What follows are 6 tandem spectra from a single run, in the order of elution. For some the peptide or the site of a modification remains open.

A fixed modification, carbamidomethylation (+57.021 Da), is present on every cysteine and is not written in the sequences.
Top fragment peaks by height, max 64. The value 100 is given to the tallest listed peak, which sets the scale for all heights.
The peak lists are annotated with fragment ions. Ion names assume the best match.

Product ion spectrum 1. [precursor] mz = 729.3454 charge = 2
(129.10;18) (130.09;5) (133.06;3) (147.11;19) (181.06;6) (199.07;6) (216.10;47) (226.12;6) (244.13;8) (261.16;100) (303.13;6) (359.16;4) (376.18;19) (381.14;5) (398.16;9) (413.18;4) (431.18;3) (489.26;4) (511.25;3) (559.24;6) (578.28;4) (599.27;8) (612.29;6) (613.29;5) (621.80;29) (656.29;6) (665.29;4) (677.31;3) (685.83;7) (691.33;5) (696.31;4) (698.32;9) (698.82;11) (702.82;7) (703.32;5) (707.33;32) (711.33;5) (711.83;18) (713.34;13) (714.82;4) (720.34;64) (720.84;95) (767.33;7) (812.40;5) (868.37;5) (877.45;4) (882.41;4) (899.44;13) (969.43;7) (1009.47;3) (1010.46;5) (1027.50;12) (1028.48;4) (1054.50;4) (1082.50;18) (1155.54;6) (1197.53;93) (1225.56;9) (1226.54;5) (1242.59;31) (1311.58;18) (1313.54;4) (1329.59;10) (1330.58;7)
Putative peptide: no confident match

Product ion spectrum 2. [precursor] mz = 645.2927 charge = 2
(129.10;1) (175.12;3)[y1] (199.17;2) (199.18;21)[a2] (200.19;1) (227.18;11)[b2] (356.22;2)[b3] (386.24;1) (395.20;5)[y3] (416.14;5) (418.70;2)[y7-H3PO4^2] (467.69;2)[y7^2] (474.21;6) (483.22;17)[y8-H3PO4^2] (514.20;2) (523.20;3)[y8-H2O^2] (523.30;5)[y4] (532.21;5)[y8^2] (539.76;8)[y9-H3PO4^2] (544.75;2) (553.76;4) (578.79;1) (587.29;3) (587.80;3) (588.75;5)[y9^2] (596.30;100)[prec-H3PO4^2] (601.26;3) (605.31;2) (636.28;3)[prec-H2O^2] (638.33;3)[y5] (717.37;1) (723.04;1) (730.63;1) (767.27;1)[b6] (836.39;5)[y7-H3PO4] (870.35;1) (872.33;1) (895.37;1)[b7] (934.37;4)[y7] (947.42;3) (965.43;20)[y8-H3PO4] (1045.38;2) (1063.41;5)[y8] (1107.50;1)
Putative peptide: LIES(ph)EDKGYR (prob. 0.98)

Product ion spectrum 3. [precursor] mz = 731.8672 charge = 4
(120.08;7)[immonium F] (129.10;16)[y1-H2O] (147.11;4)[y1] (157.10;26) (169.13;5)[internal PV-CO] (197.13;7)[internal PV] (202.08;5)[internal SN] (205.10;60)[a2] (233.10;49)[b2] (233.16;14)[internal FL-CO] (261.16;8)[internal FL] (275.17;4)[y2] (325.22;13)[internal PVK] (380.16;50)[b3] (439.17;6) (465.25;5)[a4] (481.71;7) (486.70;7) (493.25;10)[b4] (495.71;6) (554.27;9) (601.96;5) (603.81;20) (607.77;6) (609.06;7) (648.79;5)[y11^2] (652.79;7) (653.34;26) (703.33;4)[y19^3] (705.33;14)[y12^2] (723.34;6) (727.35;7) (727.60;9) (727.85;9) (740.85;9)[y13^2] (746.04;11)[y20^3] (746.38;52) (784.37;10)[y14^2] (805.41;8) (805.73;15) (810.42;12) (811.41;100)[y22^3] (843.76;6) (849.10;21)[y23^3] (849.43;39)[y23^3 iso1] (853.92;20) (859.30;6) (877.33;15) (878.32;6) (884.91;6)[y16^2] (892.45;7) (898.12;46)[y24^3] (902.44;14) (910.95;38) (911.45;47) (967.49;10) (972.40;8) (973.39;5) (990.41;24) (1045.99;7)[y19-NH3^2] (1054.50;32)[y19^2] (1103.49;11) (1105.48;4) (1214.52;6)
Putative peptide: TMFLPVKPLESNSALN(-nh3)SQNEHTEVQK (prob. 0.15) or TMFLPVKPLESNSALNSQN(-nh3)EHTEVQK (prob. 0.15) or TMFLPVKPLESNSALNSQ(-nh3)NEHTEVQK (prob. 0.10)
Same sequence; the site is what is uncertain.

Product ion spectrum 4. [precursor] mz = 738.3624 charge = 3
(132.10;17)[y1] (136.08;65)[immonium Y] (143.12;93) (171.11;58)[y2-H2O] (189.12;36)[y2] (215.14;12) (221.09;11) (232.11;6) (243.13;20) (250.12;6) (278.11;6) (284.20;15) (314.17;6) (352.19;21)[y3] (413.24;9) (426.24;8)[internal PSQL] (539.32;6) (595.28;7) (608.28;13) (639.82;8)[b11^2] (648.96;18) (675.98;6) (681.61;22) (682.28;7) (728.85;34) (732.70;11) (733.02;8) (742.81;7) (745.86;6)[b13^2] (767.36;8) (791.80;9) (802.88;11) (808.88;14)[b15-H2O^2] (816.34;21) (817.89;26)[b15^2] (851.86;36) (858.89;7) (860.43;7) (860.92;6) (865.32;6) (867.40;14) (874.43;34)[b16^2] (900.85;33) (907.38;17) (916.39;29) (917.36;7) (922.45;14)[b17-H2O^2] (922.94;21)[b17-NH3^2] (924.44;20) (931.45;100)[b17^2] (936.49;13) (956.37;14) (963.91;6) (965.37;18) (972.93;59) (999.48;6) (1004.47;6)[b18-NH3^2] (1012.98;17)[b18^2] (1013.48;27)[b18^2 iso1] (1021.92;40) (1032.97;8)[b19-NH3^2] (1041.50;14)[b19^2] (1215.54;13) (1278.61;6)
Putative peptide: ETEVHEKPSQLPDSGLNYGL (prob. 0.90)

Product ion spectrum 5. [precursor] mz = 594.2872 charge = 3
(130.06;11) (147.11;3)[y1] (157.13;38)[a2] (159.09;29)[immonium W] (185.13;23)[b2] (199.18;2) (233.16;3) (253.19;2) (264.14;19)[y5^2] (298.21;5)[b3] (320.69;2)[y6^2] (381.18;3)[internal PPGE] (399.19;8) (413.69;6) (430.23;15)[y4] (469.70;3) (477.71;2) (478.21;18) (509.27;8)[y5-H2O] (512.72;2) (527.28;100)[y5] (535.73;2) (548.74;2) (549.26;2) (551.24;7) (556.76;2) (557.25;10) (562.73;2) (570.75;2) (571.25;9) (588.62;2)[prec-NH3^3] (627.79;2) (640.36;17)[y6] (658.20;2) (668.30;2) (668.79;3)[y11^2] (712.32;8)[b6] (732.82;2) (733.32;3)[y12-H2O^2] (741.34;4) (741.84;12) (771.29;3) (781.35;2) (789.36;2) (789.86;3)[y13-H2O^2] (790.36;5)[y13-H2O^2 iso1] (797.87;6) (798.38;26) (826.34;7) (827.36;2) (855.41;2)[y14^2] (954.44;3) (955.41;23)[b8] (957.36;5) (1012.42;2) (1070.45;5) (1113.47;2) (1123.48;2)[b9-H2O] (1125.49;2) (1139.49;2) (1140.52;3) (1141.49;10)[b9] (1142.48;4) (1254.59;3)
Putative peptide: ALLFDQNEWLPPGEK, carrying an aluminium ion in place of three protons (+23.958 Da) at an undetermined site (prob. 0.90)

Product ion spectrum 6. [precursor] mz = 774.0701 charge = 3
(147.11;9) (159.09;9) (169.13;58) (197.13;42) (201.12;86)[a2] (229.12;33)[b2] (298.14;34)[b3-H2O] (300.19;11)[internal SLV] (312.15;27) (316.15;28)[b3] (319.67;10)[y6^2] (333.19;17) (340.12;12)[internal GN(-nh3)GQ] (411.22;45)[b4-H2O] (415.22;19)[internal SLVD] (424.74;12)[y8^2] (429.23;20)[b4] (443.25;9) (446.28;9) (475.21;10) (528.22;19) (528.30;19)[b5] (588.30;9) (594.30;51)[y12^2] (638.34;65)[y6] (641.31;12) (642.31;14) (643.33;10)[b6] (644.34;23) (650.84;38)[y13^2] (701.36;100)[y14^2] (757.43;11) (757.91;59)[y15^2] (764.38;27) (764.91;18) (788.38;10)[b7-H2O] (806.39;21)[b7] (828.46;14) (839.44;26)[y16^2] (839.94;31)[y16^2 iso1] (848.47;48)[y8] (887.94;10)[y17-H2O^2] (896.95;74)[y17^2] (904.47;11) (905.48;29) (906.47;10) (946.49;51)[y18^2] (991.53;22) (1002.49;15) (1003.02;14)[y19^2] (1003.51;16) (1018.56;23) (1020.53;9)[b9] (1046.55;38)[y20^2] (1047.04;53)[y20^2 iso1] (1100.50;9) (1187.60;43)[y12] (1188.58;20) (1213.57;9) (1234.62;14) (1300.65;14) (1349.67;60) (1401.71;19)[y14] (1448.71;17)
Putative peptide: DISLVDYITIGN(-nh3)GQPLPHTAGR (prob. 0.45) or DISLVDYITIGNGQ(-nh3)PLPHTAGR (prob. 0.25)
Same sequence; the site is what is uncertain.

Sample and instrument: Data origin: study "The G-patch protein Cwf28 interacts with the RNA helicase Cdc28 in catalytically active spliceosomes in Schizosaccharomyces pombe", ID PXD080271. The sample was obtained from Schizosaccharomyces pombe. For digestion, trypsin was used. Acquisition: HCD on LTQ Orbitrap Elite.